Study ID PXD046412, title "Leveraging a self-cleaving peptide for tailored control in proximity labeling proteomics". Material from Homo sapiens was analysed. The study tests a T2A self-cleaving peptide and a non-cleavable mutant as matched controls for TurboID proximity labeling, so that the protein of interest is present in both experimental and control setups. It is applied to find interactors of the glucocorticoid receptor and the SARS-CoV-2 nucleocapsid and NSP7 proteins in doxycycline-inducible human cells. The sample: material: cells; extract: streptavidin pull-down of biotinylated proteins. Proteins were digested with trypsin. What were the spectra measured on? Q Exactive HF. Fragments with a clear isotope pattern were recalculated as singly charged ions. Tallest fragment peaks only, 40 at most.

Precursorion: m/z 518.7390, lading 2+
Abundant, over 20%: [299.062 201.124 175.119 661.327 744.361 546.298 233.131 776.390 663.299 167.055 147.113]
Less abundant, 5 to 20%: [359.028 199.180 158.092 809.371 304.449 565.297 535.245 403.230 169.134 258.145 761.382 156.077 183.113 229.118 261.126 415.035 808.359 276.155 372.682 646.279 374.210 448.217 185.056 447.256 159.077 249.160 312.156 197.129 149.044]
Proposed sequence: DLM(ox)DSNGIR
P(correct): 0.99
Modifications: oxidation on M3; Calculated monoisotopic mass: 1035.4655 Da; Share of listed intensity explained: 41%; Protein: DnaJ homolog subfamily C member 13 (DNAJC13, O75165); Species: Homo sapiens; Measured neutral mass: 1035.463 Da
Peaks accounted for:
ion	m/z
y1	175.12
y5	546.30
y6	661.33
y7	808.36
b2	229.12
y1-NH3	158.09
y7-CH4SO	744.36
b3-CH4SO	312.16
a2	201.12